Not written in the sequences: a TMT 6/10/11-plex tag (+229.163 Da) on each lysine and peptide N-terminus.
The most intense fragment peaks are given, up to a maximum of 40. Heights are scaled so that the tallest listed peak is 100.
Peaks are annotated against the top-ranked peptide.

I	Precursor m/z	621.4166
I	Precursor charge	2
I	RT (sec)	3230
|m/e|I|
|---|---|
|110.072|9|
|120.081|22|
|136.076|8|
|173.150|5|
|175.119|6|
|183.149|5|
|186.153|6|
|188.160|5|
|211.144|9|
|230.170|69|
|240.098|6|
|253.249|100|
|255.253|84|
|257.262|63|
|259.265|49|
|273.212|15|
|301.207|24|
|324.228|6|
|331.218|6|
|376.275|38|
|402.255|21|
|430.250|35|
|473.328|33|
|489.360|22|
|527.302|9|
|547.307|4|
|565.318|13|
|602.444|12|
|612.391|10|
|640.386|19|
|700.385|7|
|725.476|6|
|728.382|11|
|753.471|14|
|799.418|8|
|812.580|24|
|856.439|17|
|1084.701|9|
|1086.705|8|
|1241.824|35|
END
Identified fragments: 230.170 is tag ion, 273.212 is a_1, 301.207 is b_1, 324.228 is internal PLI, 376.275 is y_1, 402.255 is a_2, 430.250 is b_2, 489.360 is y_2, 527.302 is b_3, 602.444 is y_3, 612.391 is a_4, 640.386 is b_4, 725.476 is a_5, 753.471 is b_5, 812.580 is y_5, 1241.824 is precursor
Rank 1: AEPLILK
Match probability: 0.50
Close rivals: AEPLLLK [0.50]
The sequence fits with Ile and with Leu.

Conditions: The sample analysed here came from Lathyrus oleraceus subsp. oleraceus. Recorded for this sample: material: seed protein isolate. The protease used was trypsin. Acquisition instrument: Q Exactive.